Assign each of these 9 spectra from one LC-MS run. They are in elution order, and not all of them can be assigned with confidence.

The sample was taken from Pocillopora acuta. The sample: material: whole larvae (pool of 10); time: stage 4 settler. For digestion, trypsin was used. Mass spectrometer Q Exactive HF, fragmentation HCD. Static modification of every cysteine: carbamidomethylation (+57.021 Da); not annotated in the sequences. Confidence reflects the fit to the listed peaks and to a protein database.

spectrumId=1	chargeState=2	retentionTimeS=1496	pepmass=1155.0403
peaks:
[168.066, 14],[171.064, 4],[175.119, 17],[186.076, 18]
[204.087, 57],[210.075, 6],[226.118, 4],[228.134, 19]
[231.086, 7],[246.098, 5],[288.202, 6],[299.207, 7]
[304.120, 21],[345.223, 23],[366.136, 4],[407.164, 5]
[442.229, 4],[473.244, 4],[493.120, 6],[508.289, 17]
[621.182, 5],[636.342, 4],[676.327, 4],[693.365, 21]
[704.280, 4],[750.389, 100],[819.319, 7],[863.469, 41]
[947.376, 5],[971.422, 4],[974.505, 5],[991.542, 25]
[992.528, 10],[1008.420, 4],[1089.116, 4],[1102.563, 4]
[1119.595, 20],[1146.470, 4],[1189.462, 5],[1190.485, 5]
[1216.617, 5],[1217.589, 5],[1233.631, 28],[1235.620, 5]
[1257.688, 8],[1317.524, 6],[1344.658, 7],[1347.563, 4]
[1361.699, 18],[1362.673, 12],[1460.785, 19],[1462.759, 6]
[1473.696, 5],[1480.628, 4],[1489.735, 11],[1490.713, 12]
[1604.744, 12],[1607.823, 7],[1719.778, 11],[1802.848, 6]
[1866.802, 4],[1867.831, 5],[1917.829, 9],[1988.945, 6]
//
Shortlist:
1. VGAVDM[Oxidation]DDQQNQQIGGQYGIR as its M+1 isotope [firm, 99%]
Theoretical neutral mass: 2307.0550 Da
Precursor neutral mass: 2308.066 Da (M+1 peak)
Ion assignments:
- 175.119: y1
- 228.134: b3
- 288.202: y2
- 345.223: y3
- 442.229: b5
- 493.120: internal DM[Oxidation]DD
- 508.289: y4
- 636.342: y5
- 693.365: y6
- 704.280: b7
- 750.389: y7
- 819.319: b8
- 863.469: y8
- 947.376: b9
- 974.505: y9-NH3
- 991.542: y9
- 1102.563: y10-NH3
- 1119.595: y10
- 1189.462: b11
- 1216.617: y11-NH3
- 1233.631: y11
- 1317.524: b12
- 1344.658: y12-NH3
- 1361.699: y12
- 1489.735: y13
- 1719.778: y15
- 1802.848: y16-CH4SO

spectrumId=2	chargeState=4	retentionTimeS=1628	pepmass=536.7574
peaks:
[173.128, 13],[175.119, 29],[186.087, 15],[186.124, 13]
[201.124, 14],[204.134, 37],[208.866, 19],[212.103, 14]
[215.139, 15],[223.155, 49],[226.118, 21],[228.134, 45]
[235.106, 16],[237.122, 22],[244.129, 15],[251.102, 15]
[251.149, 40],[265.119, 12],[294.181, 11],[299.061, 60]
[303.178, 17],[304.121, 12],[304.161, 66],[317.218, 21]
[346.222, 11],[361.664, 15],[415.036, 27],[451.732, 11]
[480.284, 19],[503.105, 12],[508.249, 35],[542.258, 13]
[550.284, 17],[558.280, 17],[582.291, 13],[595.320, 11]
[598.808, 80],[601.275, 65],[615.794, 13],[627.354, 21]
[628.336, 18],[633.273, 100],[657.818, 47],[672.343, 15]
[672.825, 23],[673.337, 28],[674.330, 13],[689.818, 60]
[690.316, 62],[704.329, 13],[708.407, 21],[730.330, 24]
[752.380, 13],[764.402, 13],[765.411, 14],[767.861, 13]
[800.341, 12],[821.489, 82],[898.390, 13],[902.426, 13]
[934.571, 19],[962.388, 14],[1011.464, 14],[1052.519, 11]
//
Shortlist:
1. KDPNSEELDHDVHFYIGK as its M+1 isotope [firm, 99%]
Theoretical neutral mass: 2142.0018 Da
Precursor neutral mass: 2143.000 Da (M+1 peak)
Ion assignments:
- 186.124: y2-H2O
- 204.134: y2
- 226.118: b2-H2O
- 244.129: b2
- 317.218: y3
- 480.284: y4
- 542.258: b5
- 558.280: y9 2+
- 615.794: y10 2+
- 627.354: y5
- 672.343: y11 2+
- 690.316: b12 2+
- 764.402: y6
- 765.411: y6 M+1
- 800.341: b7

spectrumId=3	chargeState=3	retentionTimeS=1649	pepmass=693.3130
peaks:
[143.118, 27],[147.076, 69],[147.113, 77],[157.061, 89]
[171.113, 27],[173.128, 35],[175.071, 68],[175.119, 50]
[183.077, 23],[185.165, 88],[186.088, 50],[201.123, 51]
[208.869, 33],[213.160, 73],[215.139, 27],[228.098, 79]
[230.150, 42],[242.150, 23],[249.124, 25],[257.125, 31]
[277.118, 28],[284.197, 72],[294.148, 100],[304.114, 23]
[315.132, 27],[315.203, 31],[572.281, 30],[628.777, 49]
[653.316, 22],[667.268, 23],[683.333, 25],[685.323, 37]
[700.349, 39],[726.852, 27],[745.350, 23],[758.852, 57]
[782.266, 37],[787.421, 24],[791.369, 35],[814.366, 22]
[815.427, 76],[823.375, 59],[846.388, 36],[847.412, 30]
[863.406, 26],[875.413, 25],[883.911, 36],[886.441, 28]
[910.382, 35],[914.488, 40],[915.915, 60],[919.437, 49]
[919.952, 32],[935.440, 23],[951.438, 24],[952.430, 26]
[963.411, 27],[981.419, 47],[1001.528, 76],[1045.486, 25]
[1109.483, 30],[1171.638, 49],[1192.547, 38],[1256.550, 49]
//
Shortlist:
1. SSAGQEFLFQAKDEEDM[Oxidation]K as its M+2 isotope [firm, 99%]
Theoretical neutral mass: 2074.9154 Da
Precursor neutral mass: 2076.917 Da (M+2 peak)
Ion assignments:
- 147.076: a2
- 147.113: y1
- 157.061: b2-H2O
- 175.071: b2
- 228.098: b3-H2O
- 230.150: y2-CH4SO
- 257.125: internal AGQ
- 294.148: y2
- 315.132: internal GQE
- 628.777: y10 2+
- 653.316: y11-CH4SO 2+
- 685.323: y11 2+
- 726.852: y12-CH4SO 2+
- 758.852: y12 2+
- 814.366: y13-H2O 2+
- 823.375: y13 2+
- 846.388: y7-CH4SO
- 883.911: y15-CH4SO 2+
- 910.382: y7
- 915.915: y15 2+
- 919.437: y16-CH4SO 2+
- 951.438: y16 2+
- 963.411: y8-H2O
- 981.419: y8
- 1045.486: y9-CH4SO
- 1109.483: y9
- 1192.547: y10-CH4SO
- 1256.550: y10

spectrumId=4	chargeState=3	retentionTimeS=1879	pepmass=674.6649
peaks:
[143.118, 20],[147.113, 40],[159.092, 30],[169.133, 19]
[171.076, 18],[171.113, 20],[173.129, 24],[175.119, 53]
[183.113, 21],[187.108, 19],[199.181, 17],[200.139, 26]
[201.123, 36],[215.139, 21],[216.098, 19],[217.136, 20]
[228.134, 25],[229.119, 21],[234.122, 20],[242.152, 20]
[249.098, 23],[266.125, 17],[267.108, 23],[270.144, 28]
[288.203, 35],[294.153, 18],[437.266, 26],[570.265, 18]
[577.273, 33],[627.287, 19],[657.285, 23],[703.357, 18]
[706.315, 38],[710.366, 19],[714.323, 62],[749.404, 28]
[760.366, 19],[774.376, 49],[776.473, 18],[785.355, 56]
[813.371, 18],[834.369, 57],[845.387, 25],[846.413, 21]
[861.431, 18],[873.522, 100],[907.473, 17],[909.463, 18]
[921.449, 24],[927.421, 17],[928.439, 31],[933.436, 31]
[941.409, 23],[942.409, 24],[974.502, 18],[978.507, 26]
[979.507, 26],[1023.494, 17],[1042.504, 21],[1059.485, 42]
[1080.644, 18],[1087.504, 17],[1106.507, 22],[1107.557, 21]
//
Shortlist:
1. HQTFAEAM[Oxidation]SEPGLAFVAAK as its M+1 isotope [fair, 70%]
Precursor neutral mass: 2020.973 Da (M+1 peak)
Ion assignments:
- 147.113: y1
- 200.139: y2-H2O
- 201.123: y2-NH3
- 242.152: internal GLA
- 249.098: b2-NH3
- 266.125: b2
- 437.266: y9 2+
- 714.323: b6
- 776.473: y8
- 785.355: b7
- 873.522: y9

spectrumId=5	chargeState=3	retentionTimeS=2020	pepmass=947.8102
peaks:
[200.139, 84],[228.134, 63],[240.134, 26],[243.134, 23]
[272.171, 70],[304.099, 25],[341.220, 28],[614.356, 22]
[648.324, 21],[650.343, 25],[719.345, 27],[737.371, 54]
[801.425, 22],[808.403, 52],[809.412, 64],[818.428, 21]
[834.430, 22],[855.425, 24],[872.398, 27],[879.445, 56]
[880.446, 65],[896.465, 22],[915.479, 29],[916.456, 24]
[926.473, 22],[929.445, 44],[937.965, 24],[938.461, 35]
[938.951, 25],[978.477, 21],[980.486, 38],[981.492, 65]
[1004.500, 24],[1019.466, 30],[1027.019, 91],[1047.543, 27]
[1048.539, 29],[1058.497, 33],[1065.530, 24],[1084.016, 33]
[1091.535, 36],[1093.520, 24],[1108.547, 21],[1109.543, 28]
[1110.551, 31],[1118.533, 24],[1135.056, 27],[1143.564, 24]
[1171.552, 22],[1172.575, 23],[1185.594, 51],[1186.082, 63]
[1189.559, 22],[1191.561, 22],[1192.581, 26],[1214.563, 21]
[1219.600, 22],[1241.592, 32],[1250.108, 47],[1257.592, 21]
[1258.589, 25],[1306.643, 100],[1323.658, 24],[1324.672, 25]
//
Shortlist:
1. NILETSEPGPDRDALEDKLNDLTQR as its M+2 isotope [good, 90%]
Theoretical neutral mass: 2838.3995 Da
Precursor neutral mass: 2840.409 Da (M+2 peak)
Ion assignments:
- 200.139: a2
- 228.134: b2
- 341.220: b3
- 978.477: y17 2+
- 1027.019: y18 2+
- 1091.535: y19 2+
- 1135.056: y20 2+
- 1185.594: y21 2+
- 1241.592: y22-NH3 2+
- 1250.108: y22 2+
- 1306.643: y23 2+

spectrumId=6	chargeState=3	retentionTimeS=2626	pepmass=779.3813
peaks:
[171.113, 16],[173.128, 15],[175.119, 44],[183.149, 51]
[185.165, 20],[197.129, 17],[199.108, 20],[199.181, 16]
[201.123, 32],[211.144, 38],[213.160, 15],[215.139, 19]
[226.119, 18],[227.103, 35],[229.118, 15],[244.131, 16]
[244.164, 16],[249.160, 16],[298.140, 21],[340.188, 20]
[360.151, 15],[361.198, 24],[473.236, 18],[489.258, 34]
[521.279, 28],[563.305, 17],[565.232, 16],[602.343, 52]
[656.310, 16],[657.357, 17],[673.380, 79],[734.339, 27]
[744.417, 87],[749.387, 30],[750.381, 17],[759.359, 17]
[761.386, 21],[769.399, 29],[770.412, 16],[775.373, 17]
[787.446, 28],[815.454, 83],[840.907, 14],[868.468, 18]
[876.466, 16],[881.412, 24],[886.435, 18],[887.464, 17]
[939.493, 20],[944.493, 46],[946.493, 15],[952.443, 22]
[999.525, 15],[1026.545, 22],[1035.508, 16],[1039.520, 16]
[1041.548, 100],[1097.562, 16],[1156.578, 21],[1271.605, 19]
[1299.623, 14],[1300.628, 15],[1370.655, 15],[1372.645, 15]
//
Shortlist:
1. SSQGLLAFGTTDDPEAAALQWR as its M+2 isotope [firm, 99%]
Theoretical neutral mass: 2333.1288 Da
Precursor neutral mass: 2335.122 Da (M+2 peak)
Ion assignments:
- 171.113: internal GL
- 175.119: y1
- 199.108: internal PE-CO
- 227.103: internal PE
- 298.140: internal PEA
- 360.151: b4
- 361.198: y2
- 473.236: b5
- 489.258: y3
- 521.279: y9 2+
- 602.343: y4
- 657.357: b7
- 673.380: y5
- 744.417: y6
- 815.454: y7
- 944.493: y8
- 1041.548: y9
- 1156.578: y10
- 1271.605: y11
- 1372.645: y12

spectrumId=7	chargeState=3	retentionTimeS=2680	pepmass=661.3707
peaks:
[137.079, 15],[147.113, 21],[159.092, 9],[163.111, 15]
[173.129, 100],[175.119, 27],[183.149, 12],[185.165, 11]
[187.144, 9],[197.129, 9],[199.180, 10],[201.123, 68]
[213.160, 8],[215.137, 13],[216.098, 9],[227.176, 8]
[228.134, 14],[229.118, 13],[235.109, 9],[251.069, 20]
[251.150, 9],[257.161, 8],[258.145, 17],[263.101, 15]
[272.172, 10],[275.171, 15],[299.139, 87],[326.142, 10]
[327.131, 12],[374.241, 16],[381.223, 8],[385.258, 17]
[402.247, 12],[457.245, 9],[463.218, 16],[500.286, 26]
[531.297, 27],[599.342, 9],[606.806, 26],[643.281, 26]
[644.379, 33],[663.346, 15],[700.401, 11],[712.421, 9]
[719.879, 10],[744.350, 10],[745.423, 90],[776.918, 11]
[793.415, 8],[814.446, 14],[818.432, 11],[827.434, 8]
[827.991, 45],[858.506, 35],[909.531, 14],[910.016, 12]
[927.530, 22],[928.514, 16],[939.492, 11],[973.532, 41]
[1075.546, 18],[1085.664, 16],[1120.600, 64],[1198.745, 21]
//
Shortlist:
1. YYGGTQIIDKIELLVQK as its M+1 isotope [good, 90%]
Theoretical neutral mass: 1980.0932 Da
Precursor neutral mass: 1981.090 Da (M+1 peak)
Ion assignments:
- 147.113: y1
- 216.098: internal GGT
- 257.161: y2-H2O
- 258.145: y2-NH3
- 275.171: y2
- 299.139: a2
- 327.131: b2
- 374.241: y3
- 712.421: y6-NH3
- 827.991: y15 2+
- 909.531: y16 2+
- 1085.664: y9
- 1198.745: y10

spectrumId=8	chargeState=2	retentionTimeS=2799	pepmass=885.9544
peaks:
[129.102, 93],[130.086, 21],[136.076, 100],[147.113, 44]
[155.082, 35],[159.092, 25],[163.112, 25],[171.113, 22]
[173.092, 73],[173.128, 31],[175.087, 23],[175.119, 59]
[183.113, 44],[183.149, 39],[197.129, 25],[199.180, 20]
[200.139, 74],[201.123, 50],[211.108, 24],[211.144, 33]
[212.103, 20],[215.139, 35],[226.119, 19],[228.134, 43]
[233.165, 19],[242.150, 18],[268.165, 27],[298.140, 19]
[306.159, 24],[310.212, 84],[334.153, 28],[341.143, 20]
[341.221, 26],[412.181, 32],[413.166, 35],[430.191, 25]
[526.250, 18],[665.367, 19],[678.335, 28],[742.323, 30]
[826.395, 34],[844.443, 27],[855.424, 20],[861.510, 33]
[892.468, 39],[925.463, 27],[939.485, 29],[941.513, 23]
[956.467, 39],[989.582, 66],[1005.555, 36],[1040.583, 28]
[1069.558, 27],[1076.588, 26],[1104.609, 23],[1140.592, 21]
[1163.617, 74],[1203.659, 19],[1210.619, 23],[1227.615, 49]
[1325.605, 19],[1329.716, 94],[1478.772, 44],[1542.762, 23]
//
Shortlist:
1. QVSDISALTISFWM[Oxidation]R as its M+1 isotope [fair, 70%]
2. QVSDISALTISFW[Oxidation]MR as its M+1 isotope [speculative, 30%]
The site of the modification is ambiguous.
Precursor neutral mass: 1769.894 Da (M+1 peak)
Ion assignments, taking the likeliest candidate:
- 159.092: imm. W
- 175.119: y1
- 200.139: a2
- 211.108: b2-NH3
- 228.134: b2
- 298.140: b3-NH3
- 412.181: b4-H2O
- 413.166: b4-NH3
- 430.191: b4
- 526.250: b5-NH3
- 678.335: y5-CH4SO
- 742.323: y5
- 855.424: y6
- 892.468: y7-CH4SO
- 956.467: y7
- 1005.555: y8-CH4SO
- 1069.558: y8
- 1076.588: y9-CH4SO
- 1140.592: y9
- 1163.617: y10-CH4SO
- 1227.615: y10
- 1478.772: y13-CH4SO
- 1542.762: y13

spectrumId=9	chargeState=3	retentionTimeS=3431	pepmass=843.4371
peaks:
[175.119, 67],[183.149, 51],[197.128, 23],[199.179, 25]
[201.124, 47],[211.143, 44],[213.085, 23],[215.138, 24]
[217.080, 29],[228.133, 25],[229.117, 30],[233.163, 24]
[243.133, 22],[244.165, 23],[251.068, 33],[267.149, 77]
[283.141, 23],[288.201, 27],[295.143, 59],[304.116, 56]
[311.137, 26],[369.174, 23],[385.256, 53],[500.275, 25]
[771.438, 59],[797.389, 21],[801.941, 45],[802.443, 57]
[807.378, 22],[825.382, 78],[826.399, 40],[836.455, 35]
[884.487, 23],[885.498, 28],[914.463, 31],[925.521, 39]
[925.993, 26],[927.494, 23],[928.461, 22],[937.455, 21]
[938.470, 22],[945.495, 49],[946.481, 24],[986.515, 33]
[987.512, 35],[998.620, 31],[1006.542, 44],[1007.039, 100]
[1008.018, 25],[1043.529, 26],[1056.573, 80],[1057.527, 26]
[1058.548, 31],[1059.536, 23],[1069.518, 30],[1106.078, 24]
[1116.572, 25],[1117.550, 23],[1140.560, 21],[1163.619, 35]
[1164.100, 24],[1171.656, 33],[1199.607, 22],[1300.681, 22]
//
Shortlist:
1. FFFLSNDELLEILSETKDPLR as its M+2 isotope [tentative, 50%]
2. FFFLSN[Deamidated]DELLEILSETKDPLR as its M+1 isotope [tentative, 40%]
The extra dalton could be deamidation or an isotope peak.
Precursor neutral mass: 2527.289 Da (M+2 peak)
Ion assignments, taking the likeliest candidate:
- 175.119: y1
- 267.149: a2
- 288.201: y2
- 295.143: b2
- 385.256: y3
- 500.275: y4
- 927.494: y8-H2O
- 928.461: y8-NH3
- 945.495: y8
- 986.515: y17 2+
- 1116.572: y19 2+
- 1171.656: y10